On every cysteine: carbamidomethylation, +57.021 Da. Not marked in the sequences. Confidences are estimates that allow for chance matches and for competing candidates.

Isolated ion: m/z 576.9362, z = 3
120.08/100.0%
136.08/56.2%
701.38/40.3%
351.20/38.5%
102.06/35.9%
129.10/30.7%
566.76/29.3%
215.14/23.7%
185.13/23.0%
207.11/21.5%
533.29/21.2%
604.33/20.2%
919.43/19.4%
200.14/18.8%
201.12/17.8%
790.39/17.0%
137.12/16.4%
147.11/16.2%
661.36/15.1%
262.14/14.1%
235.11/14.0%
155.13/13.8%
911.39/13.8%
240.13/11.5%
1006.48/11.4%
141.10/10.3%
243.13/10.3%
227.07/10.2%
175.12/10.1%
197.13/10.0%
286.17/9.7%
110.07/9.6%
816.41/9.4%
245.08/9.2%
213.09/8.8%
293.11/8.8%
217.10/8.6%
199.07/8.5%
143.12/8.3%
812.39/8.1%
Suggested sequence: EKYESFEDPAGTIDK [90%]
Mods: none; Monoisotopic mass: 1727.7890 Da; Precursor mass error: -1.3 ppm; Explained intensity: 65%; Bond coverage: 6 of 14; From protein: Neurobeachin-like protein 2 (NBEAL2, Q6ZNJ1); Neutral mass: 1727.787 Da; Residues whose order the peaks leave open: E1-E7, G11-I13
Fragment assignments: a1 at 102.06, Imm-F at 120.08, y1-H2O at 129.10, Imm-Y at 136.08, y1 at 147.11, int. TI-H2O at 197.13, int. SF-CO at 207.11, int. DP at 213.09, int. TI at 215.14, int. SF-H2O at 217.10, int. ED-H2O at 227.07, int. SF at 235.11, b2-H2O at 240.13, int. ED at 245.08, y2 at 262.14, int. YE at 293.11, y7^2 at 351.20, y5 at 533.29, y6 at 604.33, y7 at 701.38, y8 at 816.41

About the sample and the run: The sample derives from Homo sapiens. Recorded for this sample: material: formalin-fixed paraffin-embedded tumor tissue; clinical group: diffuse large B-cell lymphoma; mixed: patient tumor and super-SILAC cell line standard; extract: tryptic peptides, strong anion exchange fractionation. The protease used was trypsin. Precursors were fragmented using HCD.